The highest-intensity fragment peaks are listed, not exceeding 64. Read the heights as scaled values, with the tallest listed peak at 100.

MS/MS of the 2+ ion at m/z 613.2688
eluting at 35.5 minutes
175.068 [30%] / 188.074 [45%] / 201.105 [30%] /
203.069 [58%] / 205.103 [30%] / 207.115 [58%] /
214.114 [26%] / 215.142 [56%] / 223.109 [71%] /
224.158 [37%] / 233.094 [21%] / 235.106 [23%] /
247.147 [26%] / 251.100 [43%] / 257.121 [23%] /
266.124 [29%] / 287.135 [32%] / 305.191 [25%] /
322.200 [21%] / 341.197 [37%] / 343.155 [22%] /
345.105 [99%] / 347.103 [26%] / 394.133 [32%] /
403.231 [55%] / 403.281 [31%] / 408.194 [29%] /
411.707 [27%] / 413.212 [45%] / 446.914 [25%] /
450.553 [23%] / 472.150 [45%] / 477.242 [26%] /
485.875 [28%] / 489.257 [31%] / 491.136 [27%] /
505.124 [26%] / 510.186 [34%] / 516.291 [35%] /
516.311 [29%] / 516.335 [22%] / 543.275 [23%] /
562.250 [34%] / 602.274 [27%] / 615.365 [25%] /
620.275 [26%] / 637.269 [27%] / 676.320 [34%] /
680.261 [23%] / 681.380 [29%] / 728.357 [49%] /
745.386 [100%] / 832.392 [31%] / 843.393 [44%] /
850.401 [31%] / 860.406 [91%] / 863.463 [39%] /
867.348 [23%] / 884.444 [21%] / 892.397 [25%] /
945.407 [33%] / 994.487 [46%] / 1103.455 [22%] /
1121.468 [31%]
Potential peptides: {"DSYDNDLVER": "99%"}
Monoisotopic mass: 1224.5259 Da; Mass error: -2.3 ppm; Explained intensity: 26%; From protein: Long-chain-fatty-acid--CoA ligase 1 (Acsl1, P18163); Protein's organism: Rattus norvegicus; Neutral mass: 1224.523 Da; Cleavage: one end was not made by the enzyme
Fragment matches:
175.068,a2
203.069,b2
287.135,y2-NH3
345.105,int(DND)
403.231,y3
516.311,y4
728.357,y6-NH3
745.386,y6
843.393,y7-NH3
860.406,y7

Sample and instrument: Origin (species): Rattus norvegicus. Sample conditions: strain: Sprague-Dawley; material: liver tissue. Enzyme: trypsin. Acquisition instrument: impact II.